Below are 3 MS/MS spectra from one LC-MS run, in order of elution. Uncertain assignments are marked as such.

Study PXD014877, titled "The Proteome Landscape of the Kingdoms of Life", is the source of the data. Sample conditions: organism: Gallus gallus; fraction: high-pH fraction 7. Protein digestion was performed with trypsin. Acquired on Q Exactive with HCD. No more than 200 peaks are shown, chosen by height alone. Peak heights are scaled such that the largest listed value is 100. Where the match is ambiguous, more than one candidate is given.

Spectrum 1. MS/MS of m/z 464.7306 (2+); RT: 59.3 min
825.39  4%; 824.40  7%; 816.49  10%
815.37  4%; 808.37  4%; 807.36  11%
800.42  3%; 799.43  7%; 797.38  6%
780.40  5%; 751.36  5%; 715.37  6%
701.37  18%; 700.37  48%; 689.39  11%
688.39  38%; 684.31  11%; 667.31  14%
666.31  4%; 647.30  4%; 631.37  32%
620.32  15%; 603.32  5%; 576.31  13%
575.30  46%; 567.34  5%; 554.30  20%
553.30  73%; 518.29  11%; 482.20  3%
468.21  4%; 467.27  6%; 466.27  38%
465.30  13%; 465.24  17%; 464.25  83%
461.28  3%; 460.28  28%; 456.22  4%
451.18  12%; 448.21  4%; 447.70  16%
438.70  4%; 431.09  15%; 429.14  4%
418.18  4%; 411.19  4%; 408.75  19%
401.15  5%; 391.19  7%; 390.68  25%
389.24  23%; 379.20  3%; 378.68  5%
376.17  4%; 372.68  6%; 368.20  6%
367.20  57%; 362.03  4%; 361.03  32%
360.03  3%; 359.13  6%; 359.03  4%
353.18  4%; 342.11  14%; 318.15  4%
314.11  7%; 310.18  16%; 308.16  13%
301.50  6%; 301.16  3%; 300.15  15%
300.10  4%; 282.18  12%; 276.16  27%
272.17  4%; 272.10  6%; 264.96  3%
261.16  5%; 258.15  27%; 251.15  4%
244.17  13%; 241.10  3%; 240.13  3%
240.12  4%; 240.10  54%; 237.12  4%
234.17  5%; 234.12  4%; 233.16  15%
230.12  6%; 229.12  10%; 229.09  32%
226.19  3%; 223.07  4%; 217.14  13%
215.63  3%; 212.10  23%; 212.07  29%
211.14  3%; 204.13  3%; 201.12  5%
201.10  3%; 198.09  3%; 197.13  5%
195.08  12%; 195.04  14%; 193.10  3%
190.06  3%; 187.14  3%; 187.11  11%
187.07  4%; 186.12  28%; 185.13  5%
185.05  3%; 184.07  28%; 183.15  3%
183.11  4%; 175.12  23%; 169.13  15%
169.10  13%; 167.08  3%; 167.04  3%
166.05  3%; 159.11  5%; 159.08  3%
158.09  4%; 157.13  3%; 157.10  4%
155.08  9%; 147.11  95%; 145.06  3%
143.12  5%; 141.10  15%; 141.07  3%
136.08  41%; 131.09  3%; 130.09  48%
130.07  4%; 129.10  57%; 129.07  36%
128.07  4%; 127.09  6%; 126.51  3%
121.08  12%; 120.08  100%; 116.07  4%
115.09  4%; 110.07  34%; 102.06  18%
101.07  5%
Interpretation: NNFSVGYK
Posterior probability: 80%
Other possibilities: something else (20%)
Matched peaks:
120.08 Imm-F
121.08 Imm-F isotope
129.10 y1-H2O
130.09 y1-NH3
131.09 y1-NH3 isotope
136.08 Imm-Y
147.11 y1
201.10 a2
212.07 b2-NH3
229.09 b2
310.18 y2
359.13 b3-NH3
367.20 y3
368.20 y3 isotope
553.30 y5
554.30 y5 isotope
700.37 y6
701.37 y6 isotope
797.38 y7-NH3

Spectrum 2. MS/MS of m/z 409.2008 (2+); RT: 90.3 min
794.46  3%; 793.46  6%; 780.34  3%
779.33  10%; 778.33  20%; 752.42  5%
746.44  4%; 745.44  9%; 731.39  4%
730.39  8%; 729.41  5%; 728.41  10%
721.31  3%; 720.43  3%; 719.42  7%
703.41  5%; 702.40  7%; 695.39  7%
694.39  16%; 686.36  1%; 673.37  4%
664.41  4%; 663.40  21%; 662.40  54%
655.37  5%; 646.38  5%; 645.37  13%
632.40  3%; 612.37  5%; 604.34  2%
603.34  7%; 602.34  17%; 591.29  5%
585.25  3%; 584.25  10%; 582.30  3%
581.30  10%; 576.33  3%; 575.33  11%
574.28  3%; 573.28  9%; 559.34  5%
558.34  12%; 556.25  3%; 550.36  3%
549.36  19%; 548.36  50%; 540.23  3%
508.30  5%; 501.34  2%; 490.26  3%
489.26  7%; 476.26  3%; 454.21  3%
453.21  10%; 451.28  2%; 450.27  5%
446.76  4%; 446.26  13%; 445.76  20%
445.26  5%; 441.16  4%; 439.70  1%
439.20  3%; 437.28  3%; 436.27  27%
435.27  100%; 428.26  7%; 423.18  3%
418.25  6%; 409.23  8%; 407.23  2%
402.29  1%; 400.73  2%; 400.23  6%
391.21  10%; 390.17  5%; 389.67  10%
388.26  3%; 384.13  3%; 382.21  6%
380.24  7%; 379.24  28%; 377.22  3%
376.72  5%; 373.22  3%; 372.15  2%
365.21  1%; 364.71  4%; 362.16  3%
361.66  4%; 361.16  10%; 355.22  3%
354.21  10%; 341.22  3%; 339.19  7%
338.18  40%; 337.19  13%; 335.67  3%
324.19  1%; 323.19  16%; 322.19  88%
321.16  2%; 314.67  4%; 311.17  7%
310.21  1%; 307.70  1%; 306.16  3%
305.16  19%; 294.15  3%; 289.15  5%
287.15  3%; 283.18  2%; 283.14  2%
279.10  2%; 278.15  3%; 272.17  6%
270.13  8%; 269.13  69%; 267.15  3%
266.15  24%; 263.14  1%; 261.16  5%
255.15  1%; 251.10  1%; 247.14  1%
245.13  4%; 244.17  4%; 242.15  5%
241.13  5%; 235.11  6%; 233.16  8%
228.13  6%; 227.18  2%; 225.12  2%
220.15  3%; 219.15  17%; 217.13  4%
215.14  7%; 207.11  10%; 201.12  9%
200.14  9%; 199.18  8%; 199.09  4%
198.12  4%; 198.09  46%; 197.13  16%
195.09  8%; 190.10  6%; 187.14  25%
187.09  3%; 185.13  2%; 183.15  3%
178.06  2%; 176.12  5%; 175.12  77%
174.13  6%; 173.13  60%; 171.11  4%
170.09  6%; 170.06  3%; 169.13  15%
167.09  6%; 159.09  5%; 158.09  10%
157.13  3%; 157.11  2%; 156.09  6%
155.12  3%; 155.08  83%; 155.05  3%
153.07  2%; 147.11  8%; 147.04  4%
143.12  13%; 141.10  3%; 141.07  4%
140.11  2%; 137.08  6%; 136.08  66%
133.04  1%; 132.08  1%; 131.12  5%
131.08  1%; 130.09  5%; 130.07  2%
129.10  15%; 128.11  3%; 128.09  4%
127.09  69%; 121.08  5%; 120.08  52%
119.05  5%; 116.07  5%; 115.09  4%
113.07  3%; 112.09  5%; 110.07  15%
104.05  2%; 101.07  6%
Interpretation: no confident match

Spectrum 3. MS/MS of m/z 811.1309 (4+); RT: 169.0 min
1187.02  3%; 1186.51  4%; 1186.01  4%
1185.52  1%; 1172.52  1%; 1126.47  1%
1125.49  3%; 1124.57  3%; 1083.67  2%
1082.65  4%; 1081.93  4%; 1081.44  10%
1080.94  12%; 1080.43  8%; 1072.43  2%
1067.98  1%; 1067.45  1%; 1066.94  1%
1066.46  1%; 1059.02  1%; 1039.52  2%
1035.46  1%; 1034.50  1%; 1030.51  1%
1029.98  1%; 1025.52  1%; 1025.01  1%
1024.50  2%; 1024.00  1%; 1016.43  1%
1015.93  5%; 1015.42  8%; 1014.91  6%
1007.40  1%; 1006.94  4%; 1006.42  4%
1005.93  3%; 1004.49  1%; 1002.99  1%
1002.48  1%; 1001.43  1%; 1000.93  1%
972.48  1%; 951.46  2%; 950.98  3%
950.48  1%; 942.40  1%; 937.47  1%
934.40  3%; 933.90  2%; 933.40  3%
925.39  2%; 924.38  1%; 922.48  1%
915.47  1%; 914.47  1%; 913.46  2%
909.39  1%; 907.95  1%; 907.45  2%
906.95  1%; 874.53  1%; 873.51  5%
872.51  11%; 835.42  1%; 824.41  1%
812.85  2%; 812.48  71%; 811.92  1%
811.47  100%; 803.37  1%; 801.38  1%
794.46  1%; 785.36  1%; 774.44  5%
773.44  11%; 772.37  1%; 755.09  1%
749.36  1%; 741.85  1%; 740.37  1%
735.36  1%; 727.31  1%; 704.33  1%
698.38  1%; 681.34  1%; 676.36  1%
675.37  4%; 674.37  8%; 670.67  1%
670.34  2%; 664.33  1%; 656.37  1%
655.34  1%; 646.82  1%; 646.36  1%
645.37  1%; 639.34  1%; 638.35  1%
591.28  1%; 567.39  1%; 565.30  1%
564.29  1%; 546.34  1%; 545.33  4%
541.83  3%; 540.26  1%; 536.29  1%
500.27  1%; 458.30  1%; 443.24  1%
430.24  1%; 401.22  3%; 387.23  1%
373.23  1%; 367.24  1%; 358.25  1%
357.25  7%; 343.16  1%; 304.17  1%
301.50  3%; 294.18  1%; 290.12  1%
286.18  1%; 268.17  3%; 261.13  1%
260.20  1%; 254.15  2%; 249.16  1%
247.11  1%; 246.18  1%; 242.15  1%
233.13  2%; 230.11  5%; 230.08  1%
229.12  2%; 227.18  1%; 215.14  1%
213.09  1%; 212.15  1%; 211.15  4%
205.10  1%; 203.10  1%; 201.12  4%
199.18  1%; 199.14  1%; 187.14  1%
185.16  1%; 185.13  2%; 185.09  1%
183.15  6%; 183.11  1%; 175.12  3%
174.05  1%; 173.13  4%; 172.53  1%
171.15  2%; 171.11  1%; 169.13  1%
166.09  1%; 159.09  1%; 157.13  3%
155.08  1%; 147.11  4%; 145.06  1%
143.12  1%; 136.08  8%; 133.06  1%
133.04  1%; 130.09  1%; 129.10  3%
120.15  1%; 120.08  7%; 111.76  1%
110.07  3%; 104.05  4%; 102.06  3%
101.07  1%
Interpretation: unknown